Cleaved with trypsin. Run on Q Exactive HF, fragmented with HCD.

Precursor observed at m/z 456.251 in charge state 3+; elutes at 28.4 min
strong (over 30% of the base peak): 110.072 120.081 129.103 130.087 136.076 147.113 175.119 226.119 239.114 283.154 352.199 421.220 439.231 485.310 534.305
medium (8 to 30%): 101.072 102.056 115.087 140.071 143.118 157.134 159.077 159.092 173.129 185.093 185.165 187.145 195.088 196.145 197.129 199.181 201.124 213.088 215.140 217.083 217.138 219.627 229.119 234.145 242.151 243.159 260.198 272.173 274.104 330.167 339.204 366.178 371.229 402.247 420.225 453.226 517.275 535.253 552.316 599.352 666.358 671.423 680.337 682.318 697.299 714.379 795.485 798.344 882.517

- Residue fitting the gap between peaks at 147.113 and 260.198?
  The gap amounts to 113.085; the matching residue is leucine or isoleucine (L/I) at residue mass 113.084.

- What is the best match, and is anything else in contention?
  1. THLSITDNPQLK	99%

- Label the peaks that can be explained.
  101.072 (Imm-Q); 110.072 (Imm-H); 129.103 (y1-18); 130.087 (y1-17); 147.113 (y1); 239.114 (b2); 243.159 (y4^2); 260.198 (y2); 330.167 (int ITD); 339.204 (int PQL); 352.199 (b3); 371.229 (y3-17); 421.220 (b4-18); 439.231 (b4); 485.310 (y4); 534.305 (b5-18); 552.316 (b5); 599.352 (y5); 714.379 (y6)

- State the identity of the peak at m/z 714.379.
  Ion: y6. m/z: 714.379. Corresponds to the last 6 residues (DNPQLK), charge 1+.

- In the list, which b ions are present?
  b2, b3, b4 and b5.

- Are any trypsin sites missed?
  Missed cleavages: none.

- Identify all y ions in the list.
  y1, y2, y4, y5 and y6.